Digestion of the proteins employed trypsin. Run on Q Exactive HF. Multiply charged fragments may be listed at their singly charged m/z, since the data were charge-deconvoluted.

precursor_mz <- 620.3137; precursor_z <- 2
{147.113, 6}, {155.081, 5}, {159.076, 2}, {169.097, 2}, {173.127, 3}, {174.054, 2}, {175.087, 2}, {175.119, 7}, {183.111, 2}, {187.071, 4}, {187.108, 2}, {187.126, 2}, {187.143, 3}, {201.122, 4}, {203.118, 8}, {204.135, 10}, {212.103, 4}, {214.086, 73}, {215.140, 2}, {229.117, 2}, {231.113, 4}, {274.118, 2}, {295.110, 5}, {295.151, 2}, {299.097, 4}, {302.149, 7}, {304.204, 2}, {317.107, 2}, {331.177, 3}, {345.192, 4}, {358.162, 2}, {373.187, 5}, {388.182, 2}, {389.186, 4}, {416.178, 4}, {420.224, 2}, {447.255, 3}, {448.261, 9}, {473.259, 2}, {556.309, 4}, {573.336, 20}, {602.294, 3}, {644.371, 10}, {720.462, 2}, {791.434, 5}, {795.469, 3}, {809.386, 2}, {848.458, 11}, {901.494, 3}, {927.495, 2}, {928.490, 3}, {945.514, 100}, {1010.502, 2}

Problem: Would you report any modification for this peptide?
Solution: Yep: oxidation on M2.

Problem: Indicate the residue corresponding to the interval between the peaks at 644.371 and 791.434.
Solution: The step is 147.063; phenylalanine (F) has residue mass 147.068 and matches it.

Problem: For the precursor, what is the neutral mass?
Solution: 1238.613 Da, obtained as 2 × (m/z − 1.00728).

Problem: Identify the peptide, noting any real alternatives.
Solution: FM(ox)PGFAPLTSR [near certain]

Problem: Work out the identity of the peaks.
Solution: 175.119 -> y(1)+, 573.336 -> y(5)+, 644.371 -> y(6)+, 791.434 -> y(7)+, 848.458 -> y(8)+, 945.514 -> y(9)+, 473.259 -> y(9)++, 295.110 -> b(2)+, 345.192 -> y(3)-H2O+, 556.309 -> y(5)-NH3+, 927.495 -> y(9)-H2O+, 928.490 -> y(9)-NH3+, 231.113 -> b(2)-CH4SO+, 155.081 -> int(PG), 169.097 -> int(AP), 187.143 -> int(LT-CO), 215.140 -> int(LT), 302.149 -> int(PGF), 373.187 -> int(PGFA)

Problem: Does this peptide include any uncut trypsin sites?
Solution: No site was missed.

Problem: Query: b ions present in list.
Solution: b2.

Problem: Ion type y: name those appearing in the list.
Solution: y1, y5, y6, y7, y8 and y9.